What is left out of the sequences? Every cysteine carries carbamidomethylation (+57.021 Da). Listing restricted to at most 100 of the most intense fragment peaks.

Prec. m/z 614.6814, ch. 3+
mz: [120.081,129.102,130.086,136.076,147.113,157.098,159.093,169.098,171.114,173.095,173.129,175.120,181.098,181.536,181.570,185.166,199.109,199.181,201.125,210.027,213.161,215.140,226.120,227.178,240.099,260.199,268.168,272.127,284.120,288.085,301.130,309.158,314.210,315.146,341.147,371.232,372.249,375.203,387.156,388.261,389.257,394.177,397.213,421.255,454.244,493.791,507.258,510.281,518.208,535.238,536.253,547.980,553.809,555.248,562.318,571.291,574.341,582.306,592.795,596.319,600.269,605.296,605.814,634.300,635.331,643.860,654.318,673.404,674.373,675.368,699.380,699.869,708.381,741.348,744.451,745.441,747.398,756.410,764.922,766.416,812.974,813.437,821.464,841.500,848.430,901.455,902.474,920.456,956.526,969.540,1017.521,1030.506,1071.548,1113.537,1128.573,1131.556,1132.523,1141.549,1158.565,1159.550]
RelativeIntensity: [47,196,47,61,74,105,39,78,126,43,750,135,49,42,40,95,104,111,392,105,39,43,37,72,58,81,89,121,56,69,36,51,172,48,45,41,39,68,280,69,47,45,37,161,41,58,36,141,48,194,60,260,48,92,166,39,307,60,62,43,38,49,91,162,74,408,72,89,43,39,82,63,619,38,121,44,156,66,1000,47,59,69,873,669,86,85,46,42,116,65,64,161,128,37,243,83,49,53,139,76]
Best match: SIILEYHQDRVVLTR
Match probability: 99%
Other possibilities: n/a
Formula: C82H136N24O24
Cleavages seen: 9 of 14
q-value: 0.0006
Organism: Homo sapiens
Order taken from the database: S1-I2, Q8-D9, R10-V12, L13-T14
Peak identities:
136.076	Imm-Y
173.129	a(2)
175.120	y(1)
185.166	int(VL-28)
199.181	int(II-28)
201.125	b(2)
213.161	int(VL)
215.140	int(LT)
227.178	int(II)
301.130	int(YH)
314.210	b(3)
372.249	y(6)^2
389.257	y(3)
421.255	y(7)-17^2
493.791	y(8)^2
510.281	y(12)^3
547.980	y(13)^3
553.809	y(9)-17^2
562.318	y(9)^2
643.860	y(10)^2
699.380	y(11)-18^2
699.869	y(11)-17^2
708.381	y(11)^2
756.410	y(12)-17^2
764.922	y(12)^2
821.464	y(13)^2
841.500	y(7)-17
969.540	y(8)-17
Probably co-isolated: VGDDPAVWQLK, 2+, precursor 614.32. Ions: y(1) 147.113, b(2) 157.098, y(2) 260.199, b(3) 272.127, b(4) 387.156, y(3) 388.261, b(6) 555.248, y(4) 574.341, b(7) 654.318, y(5) 673.404, y(6) 744.451, y(8) 956.526, y(9) 1071.548, y(10) 1128.573

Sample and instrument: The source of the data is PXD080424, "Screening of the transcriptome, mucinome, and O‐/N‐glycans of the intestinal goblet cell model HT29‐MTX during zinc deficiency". Source organism: Homo sapiens. Protein cleavage by trypsin. Mass spectrometer: Orbitrap Eclipse. Fragmentation method: HCD.